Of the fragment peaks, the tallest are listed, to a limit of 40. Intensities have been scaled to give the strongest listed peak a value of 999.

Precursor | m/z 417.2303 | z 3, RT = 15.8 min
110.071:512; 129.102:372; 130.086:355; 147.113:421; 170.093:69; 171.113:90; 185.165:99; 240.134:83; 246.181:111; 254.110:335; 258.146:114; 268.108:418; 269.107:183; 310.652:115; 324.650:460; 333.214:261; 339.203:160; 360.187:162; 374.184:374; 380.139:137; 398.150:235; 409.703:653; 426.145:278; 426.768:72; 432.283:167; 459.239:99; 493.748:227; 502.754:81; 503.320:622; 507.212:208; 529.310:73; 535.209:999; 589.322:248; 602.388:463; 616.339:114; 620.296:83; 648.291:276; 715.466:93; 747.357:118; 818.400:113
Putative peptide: HMEHLVAVSVK
Assignment confidence: 99%
Elemental formula: C55H92N16O15S
Theoretical neutral mass: 1248.6649 Da
Precursor error: +3.4 ppm
Explained intensity: 84%
Bonds covered: 9 of 10
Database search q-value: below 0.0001
Protein: Lactaldehyde dehydrogenase (Celly_0411, F0RIC0)
Residues: 335-345
Organism: Cellulophaga lytica
Assignments:
110.07  immonium H
129.10  y1-H2O
130.09  y1-NH3
147.11  y1
171.11  int(VA)
240.13  int(AVS-H2O)
246.18  y2
258.15  int(AVS)
268.11  b4++
269.11  b2
324.65  b5++
333.21  y3
374.18  b6++
380.14  b3-H2O
398.15  b3
409.70  b7++
426.77  y8++
432.28  y4
459.24  b8++
493.75  b9-H2O++
502.75  b9++
503.32  y5
507.21  a4
535.21  b4
602.39  y6
620.30  a5
648.29  b5
715.47  y7
747.36  b6
818.40  b7

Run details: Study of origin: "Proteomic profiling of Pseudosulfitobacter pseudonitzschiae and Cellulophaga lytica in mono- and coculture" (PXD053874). The study covers Cellulophaga lytica and Pseudosulfitobacter pseudonitzschiae. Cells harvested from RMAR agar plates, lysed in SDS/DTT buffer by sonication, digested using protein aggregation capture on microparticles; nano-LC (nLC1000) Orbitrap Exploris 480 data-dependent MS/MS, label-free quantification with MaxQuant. Sample details: material: cells from agar colonies; medium: RMAR agar (1.2% agar). The protease here was trypsin. Instrument used: Orbitrap Exploris 480. Fragmentation used: HCD.